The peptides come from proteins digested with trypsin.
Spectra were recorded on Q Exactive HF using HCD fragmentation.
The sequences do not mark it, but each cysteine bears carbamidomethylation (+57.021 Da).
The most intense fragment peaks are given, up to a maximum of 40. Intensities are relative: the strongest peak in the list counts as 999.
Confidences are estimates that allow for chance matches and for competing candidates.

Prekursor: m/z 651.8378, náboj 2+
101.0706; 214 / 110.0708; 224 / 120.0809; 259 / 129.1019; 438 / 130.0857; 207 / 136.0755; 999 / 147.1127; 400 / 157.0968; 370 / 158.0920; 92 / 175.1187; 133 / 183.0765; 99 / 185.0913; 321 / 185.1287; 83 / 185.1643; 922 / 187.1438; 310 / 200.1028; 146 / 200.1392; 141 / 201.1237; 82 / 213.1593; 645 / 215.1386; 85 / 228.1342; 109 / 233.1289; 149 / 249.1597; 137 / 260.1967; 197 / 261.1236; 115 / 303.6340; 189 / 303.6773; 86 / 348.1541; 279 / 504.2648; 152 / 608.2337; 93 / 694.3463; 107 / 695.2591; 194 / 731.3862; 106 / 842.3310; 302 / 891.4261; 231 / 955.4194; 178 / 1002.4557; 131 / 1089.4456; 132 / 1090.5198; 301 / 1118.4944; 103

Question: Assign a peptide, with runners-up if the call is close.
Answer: VLAQCNIDELK
Estimated confidence: 0.99
Runners-up: none found

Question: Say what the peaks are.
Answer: 147.11 y1+; 260.20 y2+; 504.26 y4+; 731.39 y6+; 891.43 y7+; 1090.52 y9+; 213.16 b2+; 129.10 y1-H2O+; 130.09 y1-NH3+; 1002.46 y8-NH3+; 185.16 a2+; 101.07 Imm-Q